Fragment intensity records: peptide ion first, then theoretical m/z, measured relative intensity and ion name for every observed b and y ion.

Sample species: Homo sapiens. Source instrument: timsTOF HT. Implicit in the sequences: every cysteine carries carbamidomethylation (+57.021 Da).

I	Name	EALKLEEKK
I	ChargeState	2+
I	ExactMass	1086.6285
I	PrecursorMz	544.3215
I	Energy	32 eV
         m/z       相対強度 %           帰属
======================================
     275.208           40           y2
     533.293           96           y4
     646.377          100           y5
     684.393           70           b6
     774.472           73           y6
     813.435          100           b7
     887.556           55           y7
     941.530           52           b8
$$$$

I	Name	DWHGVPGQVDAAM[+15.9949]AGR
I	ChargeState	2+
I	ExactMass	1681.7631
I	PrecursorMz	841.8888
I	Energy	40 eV
         m/z       相対強度 %           帰属
======================================
     439.172           28           b3
     496.194           19           b4
     592.287           33           y6
     595.262          100           b5
     692.315           16           b6
     707.314           20           y7
     806.383           17           y8
     976.464           14           b9
     991.463           14          y10
    1088.515           58          y11
    1091.490           11          b10
    1187.584           12          y12
    1244.605           11          y13
    1381.664           12          y14
    1508.659           20          b15
$$$$

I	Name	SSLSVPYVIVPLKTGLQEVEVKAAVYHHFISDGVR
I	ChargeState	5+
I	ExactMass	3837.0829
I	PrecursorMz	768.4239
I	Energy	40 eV
         m/z       相対強度 %           帰属
======================================
     288.155           62           b3
     331.209           54           y3
     375.187           59           b4
     465.743          100         y8²⁺
     533.268           48           y5
     534.273           75         y9²⁺
     615.804           32        y10²⁺
     646.352           27           y6
     736.376           44        y13²⁺
     793.420           49           y7
     800.423           92        y14²⁺
     930.479           47           y8
     964.013           50        y17²⁺
    1028.534           39        y18²⁺
    1067.538           63           y9
    1149.105           44        y20²⁺
    1177.616           29        y21²⁺
    1230.601           42          y10
    1397.256           55        y25²⁺
    1400.707           32          y12
$$$$

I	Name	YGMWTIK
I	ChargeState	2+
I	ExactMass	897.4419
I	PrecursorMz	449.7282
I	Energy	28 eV
         m/z       相対強度 %           帰属
======================================
     361.245           89           y3
     538.212           96           b4
     547.324          100           y4
     678.364           84           y5
     735.386           85           y6
$$$$

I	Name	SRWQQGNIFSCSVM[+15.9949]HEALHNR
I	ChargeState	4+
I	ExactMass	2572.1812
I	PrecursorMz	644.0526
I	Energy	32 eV
         m/z       相対強度 %           帰属
======================================
     244.140           14           b2
     289.162           21           y2
     372.183           28         b6²⁺
     426.221           28           y3
     429.204           16         b7²⁺
     430.220           18           b3
     438.725           30         y7²⁺
     485.746           28         b8²⁺
     512.243           34         y8²⁺
     539.305           14           y4
     558.278           38           b4
     559.281           21         b9²⁺
     605.293           38        y10²⁺
     610.342           22           y5
     685.309           31        y11²⁺
     686.337           28           b5
     726.328            9        b12²⁺
     728.825           16        y12²⁺
     739.385           25           y6
     743.358           24           b6
     802.359          100        y13²⁺
     857.401           66           b7
     858.901           24        y14²⁺
     876.443           30           y7
     915.922           17        y15²⁺
     944.433           15        y16²⁺
     970.485           20           b8
    1023.479           10           y8
    1117.554            8           b9
    1369.610            8          y11
$$$$

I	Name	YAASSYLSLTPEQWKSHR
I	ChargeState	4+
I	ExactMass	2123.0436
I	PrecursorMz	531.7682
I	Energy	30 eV
         m/z       相対強度 %           帰属
======================================
     306.145           61           b3
     393.177           89           b4
     399.210           58           y3
     485.746           71         y7²⁺
     527.305           63           y4
     534.273           79         y8²⁺
     584.797           66         y9²⁺
     643.272           47           b6
     684.855          100        y11²⁺
     713.384           85           y5
     841.443           50           y6
     970.485           24           y7
    1067.538           42           y8
$$$$

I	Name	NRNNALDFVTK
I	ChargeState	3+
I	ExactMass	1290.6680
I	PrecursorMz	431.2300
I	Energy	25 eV
         m/z       相対強度 %           帰属
======================================
     248.160           68           y2
     494.297           38           y4
     499.237          100           b4
     570.274           52           b5
     609.324           56           y5
     722.408           63           y6
$$$$

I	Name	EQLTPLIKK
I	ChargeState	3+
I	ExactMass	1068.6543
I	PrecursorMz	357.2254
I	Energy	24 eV
         m/z       相対強度 %           帰属
======================================
     258.108           27           b2
     275.208           35           y2
     299.718           17         y5²⁺
     350.242           23         y6²⁺
     371.193           17           b3
     388.292           85           y3
     472.240           23           b4
     501.376           35           y4
     569.293           21           b5
     598.429          100           y5
     682.377           12           b6
     699.476           41           y6
     812.560           21           y7
$$$$

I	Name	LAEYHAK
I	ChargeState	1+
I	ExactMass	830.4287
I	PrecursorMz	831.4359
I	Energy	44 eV
         m/z       相対強度 %           帰属
======================================
     314.171           58           b3
     355.209          100           y3
     518.272           39           y4
     614.293           46           b5
     647.315           50           y5
$$$$

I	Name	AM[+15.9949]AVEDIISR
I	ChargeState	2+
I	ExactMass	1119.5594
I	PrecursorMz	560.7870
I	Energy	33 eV
         m/z       相対強度 %           帰属
======================================
     219.080           28           b2
     262.151           10           y2
     290.117           12           b3
     375.235           12           y3
     389.185           27           b4
     488.319           28           y4
     518.228           18           b5
     603.346           22           y5
     732.389           98           y6
     746.339           27           b7
     831.457           45           y7
     902.494          100           y8
    1049.530           17           y9
$$$$

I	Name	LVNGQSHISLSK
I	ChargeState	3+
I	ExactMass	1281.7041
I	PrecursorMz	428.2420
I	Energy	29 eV
         m/z       相対強度 %           帰属
======================================
     213.160           20           b2
     234.145           22           y2
     327.203           29           b3
     342.706           21         y6²⁺
     347.229           24           y3
     386.222           38         y7²⁺
     434.261          100           y4
     450.251           29         y8²⁺
     478.762           47         y9²⁺
     535.783           87        y10²⁺
     547.345           17           y5
     585.317           31        y11²⁺
     684.404           32           y6
     736.374           32           b7
     771.436           60           y7
     899.495           36           y8
     936.490           16           b9
     956.516           58           y9
    1070.559           16          y10
$$$$

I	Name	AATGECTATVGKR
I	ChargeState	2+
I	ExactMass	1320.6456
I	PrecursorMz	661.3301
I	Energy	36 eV
         m/z       相対強度 %           帰属
======================================
     244.129           12           b3
     301.151           18           b4
     303.214           17           y2
     360.235           41           y3
     430.193           11           b5
     459.304           18           y4
     560.352           68           y5
     590.224           14           b6
     631.389           54           y6
     691.272           10           b7
     732.436           75           y7
     762.309           15           b8
     863.356           24           b9
     892.467          100           y8
     962.425           10          b10
    1021.510           43           y9
    1078.531           48          y10
    1147.541           16          b12
    1179.579           40          y11
    1250.616           10          y12
$$$$